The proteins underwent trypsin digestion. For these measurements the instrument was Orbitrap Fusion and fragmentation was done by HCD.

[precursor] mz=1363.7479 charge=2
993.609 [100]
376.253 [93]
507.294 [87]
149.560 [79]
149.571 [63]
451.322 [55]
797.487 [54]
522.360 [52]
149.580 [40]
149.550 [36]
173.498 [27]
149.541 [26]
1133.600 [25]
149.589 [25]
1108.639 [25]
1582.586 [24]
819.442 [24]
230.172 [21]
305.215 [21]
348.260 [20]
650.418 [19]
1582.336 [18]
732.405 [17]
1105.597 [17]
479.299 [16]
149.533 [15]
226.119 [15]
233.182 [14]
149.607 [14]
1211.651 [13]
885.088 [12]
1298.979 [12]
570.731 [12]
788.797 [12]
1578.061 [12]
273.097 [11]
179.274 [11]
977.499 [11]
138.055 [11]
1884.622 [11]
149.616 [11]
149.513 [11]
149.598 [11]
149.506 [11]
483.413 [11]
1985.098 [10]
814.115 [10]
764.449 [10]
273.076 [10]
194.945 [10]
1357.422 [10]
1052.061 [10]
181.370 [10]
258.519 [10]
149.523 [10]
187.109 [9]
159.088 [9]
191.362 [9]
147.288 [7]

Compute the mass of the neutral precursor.
Taking the proton mass 1.00728 off the m/z and then multiplying by 2 gives 2725.481 Da.

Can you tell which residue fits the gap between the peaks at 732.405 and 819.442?
Delta = 87.037; match: serine (S) (residue mass 87.032).

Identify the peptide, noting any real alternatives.
- [TMTpro]-AMPQSGTGVSVEAVDPVFQAK[TMTpro] - 0.90

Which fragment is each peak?
ion	m/z
y1	451.32
y2	522.36
y3	650.42
y4	797.49
y6	993.61
y7	1108.64
b1	376.25
b2	507.29
b4	732.41
b5	819.44
b9	1133.60
a1	348.26
a2	479.30
a9	1105.60
internal VS	187.11
internal PQ	226.12
tag ion	305.22

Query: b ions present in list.
b1, b2, b4, b5 and b9.